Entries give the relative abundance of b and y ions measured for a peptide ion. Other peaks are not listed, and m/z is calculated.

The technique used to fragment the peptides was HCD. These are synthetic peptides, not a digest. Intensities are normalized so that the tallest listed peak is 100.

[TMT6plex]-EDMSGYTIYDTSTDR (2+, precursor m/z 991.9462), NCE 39
579.273,100 [y5]
474.240,88 [b2]
175.119,86 [y1]
749.334,30 [b5]
1013.445,27 [b7]
359.213,26 [b1]
912.397,25 [b6]
605.280,18 [b3]
692.312,18 [b4]
970.448,10 [y8]
1126.529,10 [b8]
478.226,8 [y4]
857.364,7 [y7]
694.300,6 [y6]
1404.619,6 [b10]
290.146,5 [y2]
1071.495,5 [y9]
1291.580,4 [y11]
1509.653,4 [y13]
1378.612,3 [y12]
1624.680,3 [y14]

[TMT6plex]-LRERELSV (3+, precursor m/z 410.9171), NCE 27
118.086,100 [y1]
205.118,83 [y2]
250.181,29 [b2 2+]
314.703,29 [b3 2+]
392.753,29 [b4 2+]
557.333,24 [b7 2+]
457.274,22 [b5 2+]
603.346,20 [y5]
513.817,15 [b6 2+]
732.389,15 [y6]
343.254,7 [b1]

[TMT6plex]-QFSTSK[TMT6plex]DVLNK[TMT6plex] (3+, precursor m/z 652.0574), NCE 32
626.851,100 [b7 2+]
798.972,75 [y10 2+]
702.471,50 [y4]
358.229,25 [b1]
725.438,25 [y9 2+]

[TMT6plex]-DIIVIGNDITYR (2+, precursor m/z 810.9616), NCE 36
670.434,100 [b4]
345.197,99 [b1]
571.365,92 [b3]
552.314,83 [y4]
458.281,82 [b2]
175.119,48 [y1]
1050.558,46 [y9]
1069.609,44 [b8]
783.518,41 [b5]
838.405,38 [y7]
951.489,38 [y8]
1276.726,38 [y11]
1163.642,36 [y10]
667.341,18 [y5]
840.539,12 [b6]
439.230,9 [y3]
1182.693,9 [b9]
338.182,7 [y2]
1283.741,5 [b10]
781.384,3 [y6]
954.582,3 [b7]

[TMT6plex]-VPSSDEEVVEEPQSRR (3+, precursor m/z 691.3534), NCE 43
329.239,100 [b1]
175.119,62 [y1]
322.185,55 [y5 2+]
715.382,52 [b5]
973.468,49 [b7]
844.425,42 [b6]
872.411,28 [y15 2+]
643.363,25 [y5]
679.339,22 [y11 2+]
386.707,15 [y6 2+]
550.296,14 [y9 2+]
600.355,14 [b4]
1072.536,11 [b8]
513.323,10 [b3]
500.762,8 [y8 2+]
614.818,8 [y10 2+]
772.406,8 [y6]
901.449,7 [y7]
451.228,6 [y7 2+]
823.884,6 [y14 2+]
1000.517,5 [y8]
331.220,3 [y2]
418.252,3 [y3]
736.852,3 [y12 2+]
1171.604,3 [b9]
546.311,2 [y4]
780.368,2 [y13 2+]
949.471,2 [b15 2+]
1099.585,2 [y9]
1300.647,2 [b10]
209.630,1 [y3 2+]
273.659,1 [y4 2+]
426.291,1 [b2]
1357.671,1 [y11]

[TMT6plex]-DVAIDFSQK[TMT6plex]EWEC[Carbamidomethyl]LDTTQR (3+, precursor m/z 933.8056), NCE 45
345.197,100 [b1]
515.303,65 [b3]
743.414,58 [b5]
505.273,55 [y4]
444.266,45 [b2]
175.119,37 [y1]
628.387,16 [b4]
893.415,10 [y7]
1208.536,9 [y9]
890.482,8 [b6]
303.178,7 [y2]
620.300,7 [y5]
796.440,7 [b10 2+]
404.225,6 [y3]
977.514,5 [b7]
1022.457,5 [y8]
731.919,4 [b9 2+]
733.384,4 [y6]
1105.573,4 [b8]
1337.579,4 [y10]
889.480,2 [b11 2+]

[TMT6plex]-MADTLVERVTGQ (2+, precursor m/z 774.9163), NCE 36
547.275,100 [b3]
1002.558,87 [y9]
147.076,84 [y1]
761.406,67 [b5]
204.098,64 [y2]
860.475,48 [b6]
361.211,43 [b1]
573.313,40 [b8 2+]
1188.622,37 [y11]
560.315,30 [y5]
648.322,30 [b4]
989.518,25 [b7]
432.248,21 [b2]
689.358,14 [y6]
788.426,14 [y7]
305.146,11 [y3]
901.510,10 [y8]

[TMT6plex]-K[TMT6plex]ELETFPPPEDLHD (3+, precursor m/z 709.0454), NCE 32
603.860,100 [b6 2+]
271.104,78 [y2]
530.326,50 [b5 2+]
652.387,28 [b7 2+]
479.802,27 [b4 2+]
1206.714,22 [b6]
384.188,21 [y3]
871.474,18 [b11 2+]
822.363,17 [y7]
919.416,16 [y8]
358.739,13 [b2 2+]
1059.645,10 [b5]
415.281,9 [b3 2+]
725.310,9 [y6]
460.211,8 [y8 2+]
958.597,7 [b4]
411.685,6 [y7 2+]
499.215,6 [y4]
928.016,6 [b12 2+]
587.428,4 [b1]
700.913,4 [b8 2+]
716.471,4 [b2]
829.555,3 [b3]
294.218,2 [b1 2+]
813.961,2 [b10 2+]
1303.766,2 [b7]
363.159,1 [y6 2+]
1066.484,1 [y9]

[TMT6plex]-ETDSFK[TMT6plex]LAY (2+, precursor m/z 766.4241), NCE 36
575.287,100 [b3]
583.827,90 [b6 2+]
640.369,60 [b7 2+]
957.561,52 [y6]
675.887,51 [b8 2+]
359.213,49 [b1]
809.388,47 [b5]
662.319,44 [b4]
1173.635,29 [y8]
723.460,28 [y4]
870.529,23 [y5]
1072.588,17 [y7]
460.260,14 [b2]
587.321,9 [y8 2+]
182.081,4 [y1]

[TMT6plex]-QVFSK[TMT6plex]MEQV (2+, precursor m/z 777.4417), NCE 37
358.229,100 [b1]
654.873,53 [b7 2+]
457.297,50 [b2]
718.902,30 [b8 2+]
524.831,27 [b5 2+]
604.366,26 [b3]
1097.586,26 [y7]
950.518,21 [y6]
590.352,20 [b6 2+]
863.486,19 [y5]
1196.655,18 [y8]
691.398,16 [b4]
246.145,4 [y2]
1048.656,3 [b5]
118.086,1 [y1]

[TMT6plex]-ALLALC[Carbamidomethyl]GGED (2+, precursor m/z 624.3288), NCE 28
711.497,100 [b5]
598.413,96 [b4]
871.527,50 [b6]
527.375,35 [b3]
985.570,21 [b8]
537.161,20 [y5]
377.130,19 [y4]
928.549,18 [b7]
414.291,13 [b2]
263.087,12 [y2]
320.109,8 [y3]
650.245,8 [y6]
134.045,5 [y1]
301.207,4 [b1]

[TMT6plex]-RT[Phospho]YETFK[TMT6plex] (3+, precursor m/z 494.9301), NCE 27
430.199,100 [b4 2+]
284.146,91 [b2 2+]
624.392,48 [y3]
523.344,35 [y2]
480.723,26 [b5 2+]
916.498,23 [y5]
376.276,22 [y1]
365.678,9 [b3 2+]
753.434,7 [y4]
193.639,3 [b1 2+]
262.176,3 [y2 2+]
312.700,3 [y3 2+]
554.257,3 [b6 2+]